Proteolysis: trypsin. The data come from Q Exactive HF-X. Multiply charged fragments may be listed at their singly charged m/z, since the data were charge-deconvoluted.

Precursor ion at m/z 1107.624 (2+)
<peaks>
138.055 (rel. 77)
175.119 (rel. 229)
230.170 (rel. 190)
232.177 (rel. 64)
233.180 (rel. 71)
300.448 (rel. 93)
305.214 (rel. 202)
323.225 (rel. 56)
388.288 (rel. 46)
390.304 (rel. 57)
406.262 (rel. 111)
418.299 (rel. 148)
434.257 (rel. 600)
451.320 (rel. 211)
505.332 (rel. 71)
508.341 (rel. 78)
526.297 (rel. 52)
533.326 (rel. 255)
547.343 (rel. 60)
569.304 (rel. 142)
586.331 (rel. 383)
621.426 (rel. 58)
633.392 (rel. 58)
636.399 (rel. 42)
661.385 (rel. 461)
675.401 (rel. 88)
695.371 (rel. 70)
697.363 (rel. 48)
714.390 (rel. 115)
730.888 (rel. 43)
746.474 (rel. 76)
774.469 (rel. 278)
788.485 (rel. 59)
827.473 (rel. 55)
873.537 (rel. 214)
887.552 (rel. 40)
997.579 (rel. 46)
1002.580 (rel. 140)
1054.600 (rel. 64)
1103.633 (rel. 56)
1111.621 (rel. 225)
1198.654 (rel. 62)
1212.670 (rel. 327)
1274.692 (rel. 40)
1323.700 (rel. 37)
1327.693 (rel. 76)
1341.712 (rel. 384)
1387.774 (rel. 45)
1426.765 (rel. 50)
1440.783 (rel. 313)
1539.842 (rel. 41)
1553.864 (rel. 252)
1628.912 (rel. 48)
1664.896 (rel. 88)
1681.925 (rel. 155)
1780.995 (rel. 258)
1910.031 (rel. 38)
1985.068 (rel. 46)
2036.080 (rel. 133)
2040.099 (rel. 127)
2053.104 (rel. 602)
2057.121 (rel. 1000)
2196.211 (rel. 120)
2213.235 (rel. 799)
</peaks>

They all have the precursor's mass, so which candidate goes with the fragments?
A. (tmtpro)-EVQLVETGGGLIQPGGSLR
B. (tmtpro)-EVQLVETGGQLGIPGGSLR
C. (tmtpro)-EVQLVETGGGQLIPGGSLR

A

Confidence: 99%
Marked peaks:
y1 175.119
cleaved tag 305.214
a1 406.262
b1 434.257
a2 505.332
b2 533.326
y6-NH3 569.304
y6 586.331
a3 633.392
b3 661.385
y7-NH3 697.363
y7 714.390
a4 746.474
b4 774.469
y8 827.473
b5 873.537
y10 997.579
b6 1002.580
y11 1054.600
b7 1103.633
y12 1111.621
y13 1212.670
b10 1274.692
y14-H2O 1323.700
y14 1341.712
b11 1387.774
y15 1440.783
y16 1553.864
b13 1628.912
y17-NH3 1664.896
y17 1681.925
y18 1780.995
b17-NH3 1910.031